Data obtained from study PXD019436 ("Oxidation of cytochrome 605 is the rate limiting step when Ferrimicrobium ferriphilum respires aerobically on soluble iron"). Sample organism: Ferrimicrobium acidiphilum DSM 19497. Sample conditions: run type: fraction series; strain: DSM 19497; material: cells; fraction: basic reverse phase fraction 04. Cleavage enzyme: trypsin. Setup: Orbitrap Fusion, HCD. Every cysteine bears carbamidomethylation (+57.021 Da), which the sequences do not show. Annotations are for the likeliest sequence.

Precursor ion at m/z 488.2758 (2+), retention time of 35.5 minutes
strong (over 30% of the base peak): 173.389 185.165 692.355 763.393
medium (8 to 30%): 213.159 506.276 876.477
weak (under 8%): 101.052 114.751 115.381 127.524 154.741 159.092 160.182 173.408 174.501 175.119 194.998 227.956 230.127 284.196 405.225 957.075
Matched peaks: [(175.119, "y1 +R"), (405.225, "y3 +MV"), (506.276, "y4 +T"), (692.355, "y5 +W"), (763.393, "y6 +A"), (876.477, "y7 +L"), (213.159, "b2 +VL"), (284.196, "b3 +A"), (185.165, "a2"), (159.092, "imm W")]
Rank 1: VLAWTMVR
How sure: confident, 99%
Chemical formula: C45H74N12O10S
Cleavages seen: 6 of 7
Observed mass: 974.537 Da